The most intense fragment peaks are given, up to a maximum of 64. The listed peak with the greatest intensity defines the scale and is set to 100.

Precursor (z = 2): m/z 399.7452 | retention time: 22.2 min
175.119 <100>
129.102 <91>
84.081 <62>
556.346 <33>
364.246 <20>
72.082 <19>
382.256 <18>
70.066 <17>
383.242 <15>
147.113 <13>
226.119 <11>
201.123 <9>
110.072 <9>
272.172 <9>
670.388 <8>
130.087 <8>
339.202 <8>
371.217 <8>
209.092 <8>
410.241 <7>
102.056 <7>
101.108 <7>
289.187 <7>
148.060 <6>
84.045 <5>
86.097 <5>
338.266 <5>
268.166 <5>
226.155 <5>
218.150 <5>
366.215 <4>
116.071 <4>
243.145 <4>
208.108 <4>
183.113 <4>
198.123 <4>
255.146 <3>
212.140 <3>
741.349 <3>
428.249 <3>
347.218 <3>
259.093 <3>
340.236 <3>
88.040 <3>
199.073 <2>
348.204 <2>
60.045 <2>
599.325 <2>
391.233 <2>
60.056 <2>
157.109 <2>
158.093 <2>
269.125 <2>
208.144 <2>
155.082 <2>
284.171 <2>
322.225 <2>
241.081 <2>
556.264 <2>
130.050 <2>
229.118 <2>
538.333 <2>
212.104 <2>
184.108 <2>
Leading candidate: KNPGIAAK
Confidence: confident, 99%
Other candidates: none close
Calculated mass: 797.4759 Da
Bonds covered: 5 of 7
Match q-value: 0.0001
Source protein: PALM2-AKAP2 fusion protein (Pakap, O54931)
Organism: Mus musculus
Assigned peaks: 70.066 is immonium P | 84.081 is immonium K-NH3 | 86.097 is immonium L/I | 101.108 is a1 | 129.102 is y1-H2O | 130.087 is y1-NH3 | 147.113 is y1 | 201.123 is y2-NH3 | 218.150 is y2 | 226.119 is b2-NH3 | 243.145 is b2 | 268.166 is int(PGI) | 269.125 is int(NPG) | 289.187 is y3 | 339.202 is int(PGIA) | 391.233 is precursor-NH3++ | 410.241 is int(PGIAA) | 556.346 is y6 | 670.388 is y7

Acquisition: This one is from Mus musculus. Protein cleavage by trypsin. Spectra from Q Exactive Plus.